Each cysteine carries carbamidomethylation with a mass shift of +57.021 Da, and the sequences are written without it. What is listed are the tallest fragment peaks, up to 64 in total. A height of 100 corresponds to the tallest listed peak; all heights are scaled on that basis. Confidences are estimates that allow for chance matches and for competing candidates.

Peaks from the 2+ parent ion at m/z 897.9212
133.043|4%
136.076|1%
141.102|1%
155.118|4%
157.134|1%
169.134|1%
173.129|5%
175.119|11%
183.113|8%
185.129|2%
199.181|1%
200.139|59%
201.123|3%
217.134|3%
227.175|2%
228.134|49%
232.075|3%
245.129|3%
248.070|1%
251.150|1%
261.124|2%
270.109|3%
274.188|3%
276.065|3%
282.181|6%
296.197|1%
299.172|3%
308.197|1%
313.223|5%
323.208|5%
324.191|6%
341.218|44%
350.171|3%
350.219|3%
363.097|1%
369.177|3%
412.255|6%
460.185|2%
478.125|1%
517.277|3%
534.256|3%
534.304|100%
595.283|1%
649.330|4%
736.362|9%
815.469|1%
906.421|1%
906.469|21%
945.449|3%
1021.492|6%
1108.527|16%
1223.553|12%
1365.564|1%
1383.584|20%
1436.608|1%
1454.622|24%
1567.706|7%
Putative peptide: NLLACDSDGLSDPYVR (0.99)
Modified residues: only the fixed ones | Chemical formula: C75H119N21O28S | Theoretical neutral mass: 1793.8254 Da | Cleavages seen: 12 of 15
Marked peaks:
133.043|4% = immonium C(cam)
136.076|1% = immonium Y
141.102|1% = n/a
155.118|4% = n/a
157.134|1% = LA-CO internal
169.134|1% = n/a
173.129|5% = LS-CO internal
175.119|11% = y(1)
183.113|8% = LS-H2O internal
185.129|2% = LA internal
199.181|1% = LL-CO internal
200.139|59% = a(2)
201.123|3% = LS internal
217.134|3% = n/a
227.175|2% = LL internal
228.134|49% = b(2)
232.075|3% = AC internal
245.129|3% = n/a
248.070|1% = CD-CO internal
251.150|1% = n/a
261.124|2% = PY internal
270.109|3% = n/a
274.188|3% = y(2)
276.065|3% = CD internal
282.181|6% = n/a
296.197|1% = n/a
299.172|3% = n/a
308.197|1% = n/a
313.223|5% = a(3)
323.208|5% = b(3)-H2O
324.191|6% = b(3)-NH3
341.218|44% = b(3)
350.171|3% = n/a
350.219|3% = n/a
363.097|1% = CDS internal
369.177|3% = n/a
412.255|6% = b(4)
460.185|2% = LACD internal
478.125|1% = CDSD internal
517.277|3% = y(4)-NH3
534.256|3% = n/a
534.304|100% = y(4)
595.283|1% = n/a
649.330|4% = y(5)
736.362|9% = y(6)
815.469|1% = n/a
906.421|1% = n/a
906.469|21% = y(8)
945.449|3% = n/a
1021.492|6% = y(9)
1108.527|16% = y(10)
1223.553|12% = y(11)
1365.564|1% = y(12)-H2O
1383.584|20% = y(12)
1436.608|1% = y(13)-H2O
1454.622|24% = y(13)
1567.706|7% = y(14)

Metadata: Digestion protease: trypsin. Acquired on Q Exactive.